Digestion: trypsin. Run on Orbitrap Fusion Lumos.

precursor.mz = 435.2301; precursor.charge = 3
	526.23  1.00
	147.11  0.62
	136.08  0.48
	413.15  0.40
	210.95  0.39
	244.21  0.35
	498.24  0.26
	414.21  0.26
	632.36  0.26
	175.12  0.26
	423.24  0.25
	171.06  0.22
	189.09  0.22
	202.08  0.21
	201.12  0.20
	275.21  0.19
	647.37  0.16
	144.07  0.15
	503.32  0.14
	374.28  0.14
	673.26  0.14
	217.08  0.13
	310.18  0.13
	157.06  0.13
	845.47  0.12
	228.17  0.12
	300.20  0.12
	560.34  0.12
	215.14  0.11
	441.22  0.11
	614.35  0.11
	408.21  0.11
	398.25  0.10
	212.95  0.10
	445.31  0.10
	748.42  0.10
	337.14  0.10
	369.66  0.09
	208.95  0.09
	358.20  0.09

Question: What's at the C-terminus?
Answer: K = lysine.

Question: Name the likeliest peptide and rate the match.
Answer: DTIEPTSDGIKK (99%)

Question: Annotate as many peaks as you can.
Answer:
* 147.11 = y1
* 275.21 = y2
* 445.31 = y4
* 560.34 = y5
* 647.37 = y6
* 748.42 = y7
* 845.47 = y8
* 423.24 = y8²⁺
* 217.08 = b2
* 189.09 = a2